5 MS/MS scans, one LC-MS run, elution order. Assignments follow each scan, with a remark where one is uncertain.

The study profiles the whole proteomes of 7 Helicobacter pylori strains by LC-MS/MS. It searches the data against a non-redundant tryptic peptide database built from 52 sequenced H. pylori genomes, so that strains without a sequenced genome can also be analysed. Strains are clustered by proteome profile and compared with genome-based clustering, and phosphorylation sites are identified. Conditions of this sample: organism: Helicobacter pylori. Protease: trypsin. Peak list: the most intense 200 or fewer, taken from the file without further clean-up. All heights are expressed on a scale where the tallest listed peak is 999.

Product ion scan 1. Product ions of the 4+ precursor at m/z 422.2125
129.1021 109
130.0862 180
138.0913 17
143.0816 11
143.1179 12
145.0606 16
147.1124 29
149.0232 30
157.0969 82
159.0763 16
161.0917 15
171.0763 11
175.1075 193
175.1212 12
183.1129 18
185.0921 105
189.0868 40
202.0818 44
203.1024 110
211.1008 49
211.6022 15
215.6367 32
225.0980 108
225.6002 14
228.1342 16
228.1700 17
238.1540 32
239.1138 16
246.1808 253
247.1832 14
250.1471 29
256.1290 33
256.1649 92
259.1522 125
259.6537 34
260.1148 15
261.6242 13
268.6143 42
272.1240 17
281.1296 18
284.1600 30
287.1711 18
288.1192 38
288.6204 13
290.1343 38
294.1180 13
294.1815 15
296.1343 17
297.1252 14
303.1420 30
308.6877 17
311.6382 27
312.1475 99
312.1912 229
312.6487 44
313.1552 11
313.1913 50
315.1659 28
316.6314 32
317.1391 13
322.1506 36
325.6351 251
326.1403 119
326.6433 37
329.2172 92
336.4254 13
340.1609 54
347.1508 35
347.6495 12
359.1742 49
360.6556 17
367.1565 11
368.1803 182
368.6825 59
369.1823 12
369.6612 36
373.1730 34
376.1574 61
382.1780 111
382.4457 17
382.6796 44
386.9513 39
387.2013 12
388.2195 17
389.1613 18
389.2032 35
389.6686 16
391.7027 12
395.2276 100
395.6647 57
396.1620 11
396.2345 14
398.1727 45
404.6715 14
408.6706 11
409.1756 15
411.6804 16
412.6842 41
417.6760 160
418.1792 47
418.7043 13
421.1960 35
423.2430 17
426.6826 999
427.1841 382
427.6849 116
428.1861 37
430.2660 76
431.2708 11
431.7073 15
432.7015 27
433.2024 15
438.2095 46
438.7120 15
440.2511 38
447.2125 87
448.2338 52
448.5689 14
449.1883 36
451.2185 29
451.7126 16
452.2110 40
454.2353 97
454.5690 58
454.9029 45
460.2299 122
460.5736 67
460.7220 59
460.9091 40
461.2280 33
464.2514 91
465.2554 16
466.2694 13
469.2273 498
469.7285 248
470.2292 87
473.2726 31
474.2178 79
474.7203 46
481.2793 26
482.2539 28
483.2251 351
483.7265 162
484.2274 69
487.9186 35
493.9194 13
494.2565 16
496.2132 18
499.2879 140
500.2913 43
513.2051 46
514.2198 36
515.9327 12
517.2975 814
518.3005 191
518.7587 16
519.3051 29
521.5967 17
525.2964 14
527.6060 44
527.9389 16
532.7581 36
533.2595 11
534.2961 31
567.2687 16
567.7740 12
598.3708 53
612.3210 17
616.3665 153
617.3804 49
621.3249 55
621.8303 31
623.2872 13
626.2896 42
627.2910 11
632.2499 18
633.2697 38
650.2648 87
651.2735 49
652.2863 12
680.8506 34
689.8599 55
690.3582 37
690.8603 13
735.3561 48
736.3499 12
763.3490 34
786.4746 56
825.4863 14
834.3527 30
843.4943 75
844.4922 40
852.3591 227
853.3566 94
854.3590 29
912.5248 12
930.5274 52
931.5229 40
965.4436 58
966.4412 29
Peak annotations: none made
Best hit: no reliable match
Measured neutral mass: 1684.821 Da

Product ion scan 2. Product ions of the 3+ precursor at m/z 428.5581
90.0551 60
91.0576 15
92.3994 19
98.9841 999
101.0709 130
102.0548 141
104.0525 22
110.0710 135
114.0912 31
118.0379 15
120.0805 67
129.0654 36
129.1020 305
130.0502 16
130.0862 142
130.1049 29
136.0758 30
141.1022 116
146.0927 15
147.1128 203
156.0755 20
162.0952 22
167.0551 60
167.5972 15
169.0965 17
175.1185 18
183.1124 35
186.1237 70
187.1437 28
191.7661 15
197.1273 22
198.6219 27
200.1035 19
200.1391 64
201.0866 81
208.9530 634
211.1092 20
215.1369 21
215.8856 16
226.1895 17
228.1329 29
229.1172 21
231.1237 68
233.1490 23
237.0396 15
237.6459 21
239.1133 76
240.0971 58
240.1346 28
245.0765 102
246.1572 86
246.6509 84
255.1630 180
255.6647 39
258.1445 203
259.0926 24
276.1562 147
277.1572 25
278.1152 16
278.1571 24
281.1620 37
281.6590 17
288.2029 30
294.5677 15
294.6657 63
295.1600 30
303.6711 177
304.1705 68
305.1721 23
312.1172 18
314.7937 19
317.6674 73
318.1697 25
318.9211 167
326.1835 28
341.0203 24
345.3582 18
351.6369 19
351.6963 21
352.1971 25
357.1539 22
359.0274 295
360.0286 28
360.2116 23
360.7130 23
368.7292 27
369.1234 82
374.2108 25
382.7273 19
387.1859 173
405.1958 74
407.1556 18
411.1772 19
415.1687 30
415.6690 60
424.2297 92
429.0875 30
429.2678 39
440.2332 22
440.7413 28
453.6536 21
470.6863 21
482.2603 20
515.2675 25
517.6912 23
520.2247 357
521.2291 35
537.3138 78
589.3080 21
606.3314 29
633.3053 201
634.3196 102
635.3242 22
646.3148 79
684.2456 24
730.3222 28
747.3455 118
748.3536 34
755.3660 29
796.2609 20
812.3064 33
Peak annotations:
- 147.11: y1
- 276.16: y2
- 405.20: y3
- 520.22: y4
- 633.31: y5
- 747.35: y6
- 186.12: b1
- 162.10: b2++
- 424.23: b3
- 537.31: b4
- 326.18: b5++
- 382.73: b6++
- 440.23: b7++
- 129.10: y1-H2O
- 130.09: y1-NH3
- 258.14: y2-H2O
- 387.19: y3-H2O
- 730.32: y6-NH3
- 634.32: b5-NH3
- 317.67: b5-NH3++
- 374.21: b6-NH3++
- 352.20: internal HTL
- 102.05: imm. E
- 110.07: imm. H
- 130.10: y1-H2O M+1
- 277.16: y2 M+1
- 318.17: b5-NH3++ M+1
- 521.23: y4 M+1
- 635.32: b5-NH3 M+1
- 748.35: y6 M+1
Best hit: (cam)-KHTLNLDEEK [0.65]; else K(cam)HTLNLDEEK [0.10]
Measured neutral mass: 1282.652 Da

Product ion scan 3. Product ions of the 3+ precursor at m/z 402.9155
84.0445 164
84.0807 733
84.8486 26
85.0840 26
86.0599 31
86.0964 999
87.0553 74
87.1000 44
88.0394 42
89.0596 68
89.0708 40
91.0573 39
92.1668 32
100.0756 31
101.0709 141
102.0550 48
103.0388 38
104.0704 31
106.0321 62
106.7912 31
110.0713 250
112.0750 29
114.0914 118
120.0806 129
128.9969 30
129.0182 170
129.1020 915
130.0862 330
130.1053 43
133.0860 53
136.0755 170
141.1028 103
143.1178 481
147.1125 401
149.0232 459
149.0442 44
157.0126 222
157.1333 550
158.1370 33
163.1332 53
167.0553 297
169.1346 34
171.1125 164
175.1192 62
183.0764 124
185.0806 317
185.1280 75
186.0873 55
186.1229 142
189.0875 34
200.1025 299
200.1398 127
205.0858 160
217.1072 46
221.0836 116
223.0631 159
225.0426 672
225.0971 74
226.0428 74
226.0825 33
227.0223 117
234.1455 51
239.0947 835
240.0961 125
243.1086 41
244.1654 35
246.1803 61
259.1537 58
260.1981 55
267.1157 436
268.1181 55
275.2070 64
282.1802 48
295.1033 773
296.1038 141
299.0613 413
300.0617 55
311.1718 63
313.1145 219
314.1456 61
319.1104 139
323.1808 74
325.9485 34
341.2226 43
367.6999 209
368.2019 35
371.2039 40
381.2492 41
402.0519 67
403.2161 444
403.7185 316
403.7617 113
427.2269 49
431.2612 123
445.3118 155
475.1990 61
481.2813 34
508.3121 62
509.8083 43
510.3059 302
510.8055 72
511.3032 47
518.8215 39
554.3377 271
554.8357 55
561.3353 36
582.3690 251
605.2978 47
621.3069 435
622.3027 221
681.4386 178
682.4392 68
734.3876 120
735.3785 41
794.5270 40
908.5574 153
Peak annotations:
- 147.11: y1
- 260.20: y2
- 445.31: y3
- 582.37: y4
- 681.44: y5
- 341.22: y5++
- 794.53: y6
- 908.56: y7
- 518.82: y8++
- 554.34: y9++
- 171.11: b2
- 129.10: y1-H2O
- 130.09: y1-NH3
- 510.31: y8-NH3++
- 143.12: a2
- 314.15: internal AQN
- 427.23: internal AQNI
- 84.04: imm. Q-NH3
- 84.08: imm. K-NH3
- 86.10: imm. L/I
- 87.06: imm. N
- 101.07: imm. Q
- 110.07: imm. H
- 85.08: imm. K-NH3 M+1
- 87.10: imm. L/I M+1
- 130.11: y1-H2O M+1
- 510.81: y8-NH3++ M+1
- 511.30: y8-NH3++ M+2
- 554.84: y9++ M+1
- 682.44: y5 M+1
Best hit: VAQNIVHK(cam)LK [0.70]
Measured neutral mass: 1205.725 Da

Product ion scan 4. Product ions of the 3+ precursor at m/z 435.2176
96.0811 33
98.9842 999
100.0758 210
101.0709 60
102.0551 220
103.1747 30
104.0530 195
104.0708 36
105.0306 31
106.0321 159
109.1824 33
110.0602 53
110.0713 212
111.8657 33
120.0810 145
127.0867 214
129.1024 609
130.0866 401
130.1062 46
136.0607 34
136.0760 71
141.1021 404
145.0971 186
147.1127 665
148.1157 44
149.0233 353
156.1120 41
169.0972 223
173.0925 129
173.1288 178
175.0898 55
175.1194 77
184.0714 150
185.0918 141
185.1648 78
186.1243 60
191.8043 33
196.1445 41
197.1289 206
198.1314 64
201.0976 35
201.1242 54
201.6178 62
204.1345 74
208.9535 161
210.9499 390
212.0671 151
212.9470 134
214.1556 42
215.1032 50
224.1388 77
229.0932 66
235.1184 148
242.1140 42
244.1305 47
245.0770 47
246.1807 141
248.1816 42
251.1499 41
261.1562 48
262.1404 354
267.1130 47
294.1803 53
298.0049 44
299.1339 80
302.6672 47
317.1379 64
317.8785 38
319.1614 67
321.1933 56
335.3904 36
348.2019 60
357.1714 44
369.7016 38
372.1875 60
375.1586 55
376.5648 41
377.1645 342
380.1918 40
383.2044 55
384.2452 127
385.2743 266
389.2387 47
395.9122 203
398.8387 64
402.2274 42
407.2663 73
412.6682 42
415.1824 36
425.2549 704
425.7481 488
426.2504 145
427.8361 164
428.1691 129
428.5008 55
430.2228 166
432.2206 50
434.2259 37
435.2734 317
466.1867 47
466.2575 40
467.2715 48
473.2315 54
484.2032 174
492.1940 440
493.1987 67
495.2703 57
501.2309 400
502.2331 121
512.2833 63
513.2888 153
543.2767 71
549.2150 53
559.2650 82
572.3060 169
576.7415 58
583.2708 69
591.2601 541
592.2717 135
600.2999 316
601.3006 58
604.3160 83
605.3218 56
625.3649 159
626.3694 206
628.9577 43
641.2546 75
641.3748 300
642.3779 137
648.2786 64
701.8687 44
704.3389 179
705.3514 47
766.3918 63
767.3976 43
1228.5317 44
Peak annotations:
- 147.11: y1
- 262.14: y2
- 377.16: y3
- 492.19: y4
- 591.26: y5
- 704.34: y6
- 186.12: b1
- 372.19: b3
- 501.23: b4
- 600.30: b5
- 129.10: y1-H2O
- 130.09: y1-NH3
- 244.13: y2-H2O
- 120.08: b2-H2O++
- 484.20: b4-NH3
- 242.11: b4-H2O++
- 583.27: b5-NH3
- 572.31: a5
- 415.18: internal ADEV
- 102.06: imm. E
- 130.11: y1-H2O M+1
- 148.12: y1 M+1
- 493.20: y4 M+1
- 502.23: b4 M+1
- 601.30: b5 M+1
Best hit: (cam)-KADEVIVDDDK [0.70]
Measured neutral mass: 1302.631 Da

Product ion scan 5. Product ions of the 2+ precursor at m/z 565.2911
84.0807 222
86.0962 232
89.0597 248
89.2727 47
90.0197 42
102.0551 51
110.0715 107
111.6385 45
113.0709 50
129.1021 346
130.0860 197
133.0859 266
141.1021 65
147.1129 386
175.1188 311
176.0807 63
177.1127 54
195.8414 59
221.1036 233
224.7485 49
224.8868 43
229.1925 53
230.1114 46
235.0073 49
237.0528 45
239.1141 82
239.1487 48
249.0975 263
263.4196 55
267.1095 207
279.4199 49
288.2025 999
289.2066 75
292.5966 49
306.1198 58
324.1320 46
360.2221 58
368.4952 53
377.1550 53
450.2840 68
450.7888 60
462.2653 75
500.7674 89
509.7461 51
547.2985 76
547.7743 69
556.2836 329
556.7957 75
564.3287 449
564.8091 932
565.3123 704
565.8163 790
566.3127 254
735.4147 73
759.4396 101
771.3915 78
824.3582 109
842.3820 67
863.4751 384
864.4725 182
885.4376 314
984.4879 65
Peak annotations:
- 175.12: y1
- 288.20: y2
- 735.41: y5
- 863.48: y7
- 500.77: y8++
- 267.11: b2
- 324.13: b3
- 842.38: b7
- 249.10: b2-H2O
- 306.12: b3-H2O
- 377.16: b4-H2O
- 824.36: b7-H2O
- 102.06: a1
- 239.11: a2
- 556.28: prec-H2O++
- 86.10: imm. L/I
- 110.07: imm. H
- 289.21: y2 M+1
- 864.47: y7 M+1
Best hit: EHGAK(cam)FDLR [0.50]; else EHGAKFD(cam)LR [0.25]
Measured neutral mass: 1128.568 Da